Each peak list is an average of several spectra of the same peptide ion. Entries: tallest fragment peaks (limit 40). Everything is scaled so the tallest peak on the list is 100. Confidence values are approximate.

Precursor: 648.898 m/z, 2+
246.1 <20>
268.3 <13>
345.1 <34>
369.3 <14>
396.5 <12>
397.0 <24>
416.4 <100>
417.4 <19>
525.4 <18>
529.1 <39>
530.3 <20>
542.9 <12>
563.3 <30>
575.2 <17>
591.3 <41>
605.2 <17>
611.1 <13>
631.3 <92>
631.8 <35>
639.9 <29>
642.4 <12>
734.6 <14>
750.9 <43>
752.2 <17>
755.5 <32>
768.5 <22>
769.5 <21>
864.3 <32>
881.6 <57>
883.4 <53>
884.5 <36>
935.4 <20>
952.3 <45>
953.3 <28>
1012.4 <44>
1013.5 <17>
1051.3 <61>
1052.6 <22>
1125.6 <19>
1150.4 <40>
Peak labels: y2 = 246.1, y3 = 345.1, y4 = 416.4, y5 = 529.1, y6 = 642.4, y7 = 755.5, y8 = 883.4, y9 = 1012.4, y10 = 1125.6, y10++ = 563.3, b9 = 952.3, b10 = 1051.3, b11 = 1150.4, b4-NH3 = 397.0, b9-NH3 = 935.4, prec-H2O++ = 639.9, y4 13C = 417.4, y8 13C = 884.5, b9 13C = 953.3, y9 13C = 1013.5
Proposed peptides: {"GNLEQLLLAVVK": "very high, 99%"}
Modifications: none | Molecular formula: C59H105N15O17 | Calculated monoisotopic mass: 1295.7813 Da | Cleavages seen: 10 of 11 | From protein: Annexin A5 (ANXA5, P08758) | Location: 231-242 | Organism: Homo sapiens

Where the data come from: The sample analysed here came from Homo sapiens. Ion dissociation was performed by CID. Fragment tolerance: 0.5 m/z.